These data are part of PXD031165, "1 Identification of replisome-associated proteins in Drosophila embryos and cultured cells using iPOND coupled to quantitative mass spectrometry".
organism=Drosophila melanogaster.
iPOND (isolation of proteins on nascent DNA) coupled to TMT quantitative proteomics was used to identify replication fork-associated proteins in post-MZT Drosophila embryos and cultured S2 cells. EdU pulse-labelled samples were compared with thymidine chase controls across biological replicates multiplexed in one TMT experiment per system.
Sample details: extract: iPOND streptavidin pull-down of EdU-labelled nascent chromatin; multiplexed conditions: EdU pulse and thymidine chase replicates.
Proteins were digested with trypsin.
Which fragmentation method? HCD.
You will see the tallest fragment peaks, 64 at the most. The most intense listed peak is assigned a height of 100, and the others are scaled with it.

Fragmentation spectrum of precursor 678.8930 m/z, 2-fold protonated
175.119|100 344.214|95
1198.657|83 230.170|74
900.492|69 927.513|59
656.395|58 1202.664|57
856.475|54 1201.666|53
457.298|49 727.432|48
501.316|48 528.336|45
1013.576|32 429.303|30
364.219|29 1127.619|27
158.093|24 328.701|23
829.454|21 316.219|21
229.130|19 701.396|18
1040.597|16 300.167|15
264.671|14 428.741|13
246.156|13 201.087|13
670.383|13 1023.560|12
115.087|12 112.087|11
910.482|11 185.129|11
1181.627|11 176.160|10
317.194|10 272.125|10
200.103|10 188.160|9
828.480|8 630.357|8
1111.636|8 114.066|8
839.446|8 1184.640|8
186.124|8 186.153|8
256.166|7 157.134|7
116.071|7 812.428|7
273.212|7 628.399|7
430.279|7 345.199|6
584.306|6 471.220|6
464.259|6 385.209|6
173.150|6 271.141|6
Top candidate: [TMT6plex]-NIAQAEALAAR [99%]
Modified residues: a TMT 6/10/11-plex tag on the N-terminus
Calculated mass: 1355.7724 Da
Taxon: Drosophila melanogaster
Fragment assignments:
175.119|100 [y1] 344.214|95 [b1]
1198.657|83 [?] 230.170|74 [whole tag]
900.492|69 [y9] 927.513|59 [b7]
656.395|58 [b4] 1202.664|57 [?]
856.475|54 [b6] 1201.666|53 [?]
457.298|49 [b2] 727.432|48 [b5]
501.316|48 [y5] 528.336|45 [b3]
1013.576|32 [y10] 429.303|30 [a2]
364.219|29 [?] 1127.619|27 [?]
158.093|24 [y1-NH3] 328.701|23 [?]
829.454|21 [y8] 316.219|21 [a1]
229.130|19 [y2-NH3] 701.396|18 [y7]
1040.597|16 [b8] 300.167|15 [y3-NH3]
264.671|14 [?] 428.741|13 [?]
246.156|13 [y2] 201.087|13 [internal AE]
670.383|13 [precursor-NH3++] 1023.560|12 [b8-NH3]
115.087|12 [?] 112.087|11 [R-NH3 immonium]
910.482|11 [b7-NH3] 185.129|11 [internal IA]
1181.627|11 [?] 176.160|10 [?]
317.194|10 [y3] 272.125|10 [internal AEA]
200.103|10 [internal AQ] 188.160|9 [?]
828.480|8 [a6] 630.357|8 [y6]
1111.636|8 [b9] 114.066|8 [?]
839.446|8 [b6-NH3] 1184.640|8 [?]
186.124|8 [?] 186.153|8 [?]
256.166|7 [internal ALA] 157.134|7 [internal IA-CO]
116.071|7 [?] 812.428|7 [y8-NH3]
273.212|7 [?] 628.399|7 [a4]
430.279|7 [y4] 345.199|6 [?]
584.306|6 [?] 471.220|6 [?]
464.259|6 [?] 385.209|6 [internal AEAL]
173.150|6 [?] 271.141|6 [internal AQA]